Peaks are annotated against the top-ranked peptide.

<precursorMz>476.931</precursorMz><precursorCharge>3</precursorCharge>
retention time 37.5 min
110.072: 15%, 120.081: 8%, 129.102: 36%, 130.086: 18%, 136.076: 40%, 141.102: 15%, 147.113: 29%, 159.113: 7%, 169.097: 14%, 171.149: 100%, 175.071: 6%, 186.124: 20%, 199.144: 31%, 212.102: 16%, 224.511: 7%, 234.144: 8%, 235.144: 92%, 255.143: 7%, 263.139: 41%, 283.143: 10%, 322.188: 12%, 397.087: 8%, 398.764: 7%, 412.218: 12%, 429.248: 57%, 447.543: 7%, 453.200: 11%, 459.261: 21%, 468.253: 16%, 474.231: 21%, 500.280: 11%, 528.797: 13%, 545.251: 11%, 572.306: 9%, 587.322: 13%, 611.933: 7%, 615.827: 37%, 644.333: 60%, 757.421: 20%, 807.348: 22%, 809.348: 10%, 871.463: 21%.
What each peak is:
y1	147.113
y4	429.248
y5	500.280
y6	587.322
y7	644.333
y8	757.421
y9	871.463
y10^2	528.797
y11^2	572.306
y12^2	615.827
b2	199.144
y1-H2O	129.102
y1-NH3	130.086
y4-NH3	412.218
a2	171.149
int AP-CO	141.102
int AP	169.097
int SS	175.071
int PN	212.102
int APN	283.143
int SSK[Carbamidomethyl]N	474.231
Top hit: VVSSK[Carbamidomethyl]NIGSAPNAK
Confidence in the match: 90%
Also possible: -
Modified residues: carbamidomethylation on K5
Molecular formula: C60H105N19O21
Theoretical neutral mass: 1427.7732 Da
Matched intensity: 59%
From protein: ATP synthase subunit f, mitochondrial (ATP17, Q06405)
Residues: 15-28
Taxon: Saccharomyces cerevisiae
Measured neutral mass: 1427.771 Da

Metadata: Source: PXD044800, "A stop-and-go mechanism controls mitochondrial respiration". The sample was sourced from Saccharomyces cerevisiae. Conditions of this sample: material: mitochondria. Digestion: trypsin. Instrument = Orbitrap Exploris 480.